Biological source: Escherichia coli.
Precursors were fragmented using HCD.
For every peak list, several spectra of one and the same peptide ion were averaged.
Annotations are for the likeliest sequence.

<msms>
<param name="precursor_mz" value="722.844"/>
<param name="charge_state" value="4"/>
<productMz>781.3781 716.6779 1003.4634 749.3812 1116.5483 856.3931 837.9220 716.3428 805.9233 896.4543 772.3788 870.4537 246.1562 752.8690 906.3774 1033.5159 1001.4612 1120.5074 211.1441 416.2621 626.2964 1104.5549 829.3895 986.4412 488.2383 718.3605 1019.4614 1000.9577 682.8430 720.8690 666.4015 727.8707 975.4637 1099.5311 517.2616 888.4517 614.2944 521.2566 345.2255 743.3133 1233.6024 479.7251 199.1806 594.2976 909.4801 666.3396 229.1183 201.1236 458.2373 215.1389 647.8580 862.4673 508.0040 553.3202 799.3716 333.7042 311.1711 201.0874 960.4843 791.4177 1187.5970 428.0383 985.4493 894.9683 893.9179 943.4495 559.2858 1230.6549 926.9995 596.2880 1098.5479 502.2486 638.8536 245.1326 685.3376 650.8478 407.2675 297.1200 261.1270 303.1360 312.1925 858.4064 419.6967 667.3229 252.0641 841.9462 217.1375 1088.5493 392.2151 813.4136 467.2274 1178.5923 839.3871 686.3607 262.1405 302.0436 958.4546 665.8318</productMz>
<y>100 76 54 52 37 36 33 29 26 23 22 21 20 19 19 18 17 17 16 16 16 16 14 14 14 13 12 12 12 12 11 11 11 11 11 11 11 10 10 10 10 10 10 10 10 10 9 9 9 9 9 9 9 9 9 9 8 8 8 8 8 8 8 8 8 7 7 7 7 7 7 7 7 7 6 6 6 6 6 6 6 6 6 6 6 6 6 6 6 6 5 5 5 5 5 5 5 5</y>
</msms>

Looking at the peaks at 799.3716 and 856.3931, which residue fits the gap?
Difference 57.0215, in line with glycine (G) (residue mass 57.0215).

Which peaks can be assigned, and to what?
201.1236 -> int LS, 215.1389 -> a(2), 229.1183 -> int DL, 261.1270 -> int LM[+15.9949], 333.7042 -> y(6)^2, 345.2255 -> y(3), 416.2621 -> y(4), 419.6967 -> b(8)-H2O^2, 467.2274 -> b(4), 517.2616 -> y(9)^2, 553.3202 -> y(5), 594.2976 -> y(11)-CH4SO^2, 596.2880 -> b(5)-H2O, 614.2944 -> b(5), 626.2964 -> y(11)^2, 650.8478 -> y(12)-CH4SO^2, 666.4015 -> y(6), 667.3229 -> b(6)-H2O, 682.8430 -> y(12)^2, 685.3376 -> b(6), 686.3607 -> y(13)-CH4SO^2, 718.3605 -> y(13)^2, 752.8690 -> y(14)-H3PO4^2, 799.3716 -> b(7), 837.9220 -> y(16)-H3PO4^2, 856.3931 -> b(8), 896.4543 -> y(8), 943.4495 -> y(17)^2, 975.4637 -> a(9), 985.4493 -> b(9)-H2O, 986.4412 -> b(9)-NH3, 1003.4634 -> b(9), 1033.5159 -> y(9), 1088.5493 -> a(10), 1098.5479 -> b(10)-H2O, 1099.5311 -> b(10)-NH3, 1104.5549 -> y(10), 1116.5483 -> b(10), 1187.5970 -> y(11)-CH4SO

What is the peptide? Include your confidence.
ELSHFANGFLIGS[+79.9663]ALM[+15.9949]AHDDLHAAVR (near certain, 99%)

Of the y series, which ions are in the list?
y3, y4, y5, y6, y8, y9, y10, y11, y12, y13 and y17.